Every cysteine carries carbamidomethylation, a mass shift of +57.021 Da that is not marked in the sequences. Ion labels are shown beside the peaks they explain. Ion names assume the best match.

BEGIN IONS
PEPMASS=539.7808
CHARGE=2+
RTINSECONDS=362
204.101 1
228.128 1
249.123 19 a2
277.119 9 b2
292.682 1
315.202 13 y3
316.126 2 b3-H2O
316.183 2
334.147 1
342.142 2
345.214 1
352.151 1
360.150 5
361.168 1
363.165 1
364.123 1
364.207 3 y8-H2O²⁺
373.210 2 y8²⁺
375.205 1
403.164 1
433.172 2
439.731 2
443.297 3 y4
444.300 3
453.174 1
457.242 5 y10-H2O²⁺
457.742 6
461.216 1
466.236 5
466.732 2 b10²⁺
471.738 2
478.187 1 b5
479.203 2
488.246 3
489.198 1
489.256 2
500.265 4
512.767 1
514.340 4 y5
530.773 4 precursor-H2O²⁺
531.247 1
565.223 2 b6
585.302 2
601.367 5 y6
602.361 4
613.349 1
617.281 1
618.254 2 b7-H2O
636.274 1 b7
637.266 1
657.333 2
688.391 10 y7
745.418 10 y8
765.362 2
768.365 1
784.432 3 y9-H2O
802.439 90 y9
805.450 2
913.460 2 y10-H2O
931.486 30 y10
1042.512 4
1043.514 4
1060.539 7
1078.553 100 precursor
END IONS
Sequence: FEGGSSAKPAK
Reliability: 99%
Runners-up: none
Modifications: none
Elemental formula: C47H75N13O16
Calculated mass: 1077.5455 Da
Backbone bonds with an ion: 9 of 10
From protein: Accessory factor UbiK family protein (BruAb1_1516, Q57BZ0)
Neutral mass: 1077.547 Da

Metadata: Sampled organism(s): Brucella abortus. Recorded for this sample: material: cell lysate; extract: Strep-tag affinity pull-down of MpcA (MagStrep XT beads). The sample was digested using trypsin. Mass spectrometer used: timsTOF Pro.